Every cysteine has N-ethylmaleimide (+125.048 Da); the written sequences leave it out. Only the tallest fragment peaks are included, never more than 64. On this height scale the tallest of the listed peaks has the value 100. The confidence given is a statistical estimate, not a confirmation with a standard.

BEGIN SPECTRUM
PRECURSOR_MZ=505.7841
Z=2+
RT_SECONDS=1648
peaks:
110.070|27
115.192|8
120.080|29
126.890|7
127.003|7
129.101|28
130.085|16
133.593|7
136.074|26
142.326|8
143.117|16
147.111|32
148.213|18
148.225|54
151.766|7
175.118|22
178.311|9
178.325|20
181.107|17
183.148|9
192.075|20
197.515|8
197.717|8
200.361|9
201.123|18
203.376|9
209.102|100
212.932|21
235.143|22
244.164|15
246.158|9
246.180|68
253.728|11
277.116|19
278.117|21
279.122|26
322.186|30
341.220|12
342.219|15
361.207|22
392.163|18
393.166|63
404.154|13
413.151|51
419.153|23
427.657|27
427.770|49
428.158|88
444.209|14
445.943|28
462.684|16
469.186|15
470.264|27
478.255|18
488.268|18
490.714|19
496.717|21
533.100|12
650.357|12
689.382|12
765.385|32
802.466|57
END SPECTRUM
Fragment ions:
147.11	y1 +K
246.18	y2 +V
361.21	y3 +N(deam)
689.38	y6 +QSL
802.47	y7 +L
470.26	y8++ +H
209.10	b2 +AH
322.19	b3 +L
650.36	b6 +QSL
765.39	b7 +N(deam)
129.10	y1-H2O
130.09	y1-NH3
181.11	a2
444.21	QSLN(deam) internal
110.07	imm H
Best match: AHLQSLN(deam)VK
How sure: 98%
Also possible: -
PTMs: deamidation on N7
Formula: C44H75N13O14
Theoretical neutral mass: 1009.5556 Da
Explained intensity: 34%
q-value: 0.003
Stretches of unproven order: Q4-L6

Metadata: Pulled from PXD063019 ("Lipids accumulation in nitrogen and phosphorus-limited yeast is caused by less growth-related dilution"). Species listed for the study: Yarrowia lipolytica and Rhodotorula toruloides. For digestion, trypsin was used. Fragmentation type: HCD.